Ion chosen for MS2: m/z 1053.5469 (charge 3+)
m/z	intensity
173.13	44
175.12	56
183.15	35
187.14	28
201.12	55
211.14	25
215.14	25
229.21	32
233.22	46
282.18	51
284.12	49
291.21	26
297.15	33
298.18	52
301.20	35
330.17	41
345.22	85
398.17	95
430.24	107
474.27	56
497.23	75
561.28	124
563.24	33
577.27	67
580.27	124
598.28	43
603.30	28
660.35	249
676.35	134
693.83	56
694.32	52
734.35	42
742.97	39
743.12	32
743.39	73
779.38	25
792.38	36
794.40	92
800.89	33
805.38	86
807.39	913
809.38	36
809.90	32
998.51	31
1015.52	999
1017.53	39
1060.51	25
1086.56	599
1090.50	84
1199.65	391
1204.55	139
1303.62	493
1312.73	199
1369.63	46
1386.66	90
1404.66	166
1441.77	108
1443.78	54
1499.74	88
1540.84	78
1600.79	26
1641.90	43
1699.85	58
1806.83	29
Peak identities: 175.12 -> y(1) +R, 345.22 -> y(3) +GL, 474.27 -> y(4) +E, 734.35 -> y(6) +ME, 805.38 -> y(7) +A, 1015.52 -> y(9) +PI, 1086.56 -> y(10) +A, 1199.65 -> y(11) +I, 1312.73 -> y(12) +L, 1441.77 -> y(13) +E, 1540.84 -> y(14) +V, 1641.90 -> y(15) +T, 301.20 -> b(2) +(itraq4)-GV, 430.24 -> b(3) +E, 561.28 -> b(4) +M, 660.35 -> b(5) +V, 807.39 -> b(6) +M(ox), 1090.50 -> b(9) +PGE, 1204.55 -> b(10) +N, 1303.62 -> b(11) +V, 1404.66 -> b(12) +T, 743.39 -> b(6)-CH4SO, 1386.66 -> b(12)-H2O, 1499.74 -> b(13)-H2O, 1600.79 -> b(14)-H2O, 1699.85 -> b(15)-H2O, 173.13 -> int VT-CO, 183.15 -> int PI-CO, 187.14 -> int TI-CO, 201.12 -> int VT, 211.14 -> int PI, 215.14 -> int TI, 282.18 -> int IAP, 284.12 -> int PGE, 330.17 -> int TVE, 398.17 -> int PGEN, 497.23 -> int PGENV, 598.28 -> int PGENVT
First choice: (itraq4)-GVEMVM(ox)PGENVTITVELIAPIAMEEGLR
Est. probability: 0.75
Competing matches: (itraq4)-GVEM(ox)VMPGENVTITVELIAPIAMEEGLR (0.25)
Measured neutral mass: 3157.619 Da

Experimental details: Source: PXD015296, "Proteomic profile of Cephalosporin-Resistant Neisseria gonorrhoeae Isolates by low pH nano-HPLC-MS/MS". Source species: Neisseria gonorrhoeae. The sample: material: cells; medium: GC agar; time: 20 h growth; extract: whole-cell lysate, tryptic peptides; itraq channels: reference strain ATCC 49226 (114) and three cephalosporin-resistant clinical isolates (115, 116, 117). Digestion of the proteins employed trypsin. Mass spectrometer: Q Exactive.